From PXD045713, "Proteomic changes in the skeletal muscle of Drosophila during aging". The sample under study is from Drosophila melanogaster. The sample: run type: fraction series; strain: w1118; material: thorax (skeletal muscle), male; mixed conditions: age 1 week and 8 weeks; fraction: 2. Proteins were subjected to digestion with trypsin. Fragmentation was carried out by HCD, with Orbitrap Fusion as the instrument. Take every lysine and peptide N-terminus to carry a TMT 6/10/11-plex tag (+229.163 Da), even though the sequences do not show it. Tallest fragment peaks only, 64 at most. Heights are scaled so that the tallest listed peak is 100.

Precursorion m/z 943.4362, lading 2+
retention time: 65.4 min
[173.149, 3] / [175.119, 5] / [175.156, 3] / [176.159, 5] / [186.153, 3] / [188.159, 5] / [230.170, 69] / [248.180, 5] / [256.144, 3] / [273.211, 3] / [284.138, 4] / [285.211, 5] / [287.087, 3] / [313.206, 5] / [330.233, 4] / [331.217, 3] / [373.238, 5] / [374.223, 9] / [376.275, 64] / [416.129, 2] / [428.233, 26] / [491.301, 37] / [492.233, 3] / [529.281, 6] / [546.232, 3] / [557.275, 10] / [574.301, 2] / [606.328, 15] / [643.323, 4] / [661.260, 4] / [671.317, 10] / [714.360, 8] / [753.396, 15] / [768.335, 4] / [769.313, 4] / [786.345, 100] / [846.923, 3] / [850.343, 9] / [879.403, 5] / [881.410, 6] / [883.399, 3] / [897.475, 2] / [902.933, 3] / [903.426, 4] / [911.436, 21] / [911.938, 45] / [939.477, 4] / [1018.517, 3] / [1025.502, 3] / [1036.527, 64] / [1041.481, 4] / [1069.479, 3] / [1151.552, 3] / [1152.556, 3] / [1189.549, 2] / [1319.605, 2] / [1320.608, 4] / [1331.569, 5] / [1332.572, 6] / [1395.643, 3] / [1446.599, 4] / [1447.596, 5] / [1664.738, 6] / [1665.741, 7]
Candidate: M[+15.9949]DENDPWFDDK, firm
PTMs: oxidation on M1; Formula: C77[13C]8H122N16[15N]2O28S; Precursor mass error: -1.4 ppm; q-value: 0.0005; Protein match: RE32163p (Snx1, Q8MS29); Protein's organism: Drosophila melanogaster; Measured neutral mass: 1884.858 Da; Order taken from the database: M1-D2, E3-N4
Explained peaks:
[173.149, 3] (?) / [175.119, 5] (?) / [175.156, 3] (?) / [176.159, 5] (?) / [186.153, 3] (?) / [188.159, 5] (?) / [230.170, 69] (tag ion) / [248.180, 5] (?) / [256.144, 3] (?) / [273.211, 3] (?) / [284.138, 4] (?) / [285.211, 5] (?) / [287.087, 3] (?) / [313.206, 5] (?) / [330.233, 4] (?) / [331.217, 3] (?) / [373.238, 5] (?) / [374.223, 9] (?) / [376.275, 64] (y1+) / [416.129, 2] (?) / [428.233, 26] (b2-CH4SO+) / [491.301, 37] (y2+) / [492.233, 3] (b2+) / [529.281, 6] (?) / [546.232, 3] (internal-DPWF) / [557.275, 10] (b3-CH4SO+) / [574.301, 2] (?) / [606.328, 15] (y3+) / [643.323, 4] (?) / [661.260, 4] (internal-PWFDD) / [671.317, 10] (b4-CH4SO+) / [714.360, 8] (?) / [753.396, 15] (y4+) / [768.335, 4] (?) / [769.313, 4] (?) / [786.345, 100] (b5-CH4SO+) / [846.923, 3] (?) / [850.343, 9] (b5+) / [879.403, 5] (?) / [881.410, 6] (?) / [883.399, 3] (b6-CH4SO+) / [897.475, 2] (?) / [902.933, 3] (?) / [903.426, 4] (?) / [911.436, 21] (precursor-CH4SO++) / [911.938, 45] (precursor-CH4SO++ 13C) / [939.477, 4] (y5+) / [1018.517, 3] (y6-H2O+) / [1025.502, 3] (?) / [1036.527, 64] (y6+) / [1041.481, 4] (?) / [1069.479, 3] (b7-CH4SO+) / [1151.552, 3] (y7+) / [1152.556, 3] (y7+ 13C) / [1189.549, 2] (?) / [1319.605, 2] (?) / [1320.608, 4] (?) / [1331.569, 5] (b9-CH4SO+) / [1332.572, 6] (b9-CH4SO+ 13C) / [1395.643, 3] (?) / [1446.599, 4] (b10-CH4SO+) / [1447.596, 5] (b10-CH4SO+ 13C) / [1664.738, 6] (?) / [1665.741, 7] (?)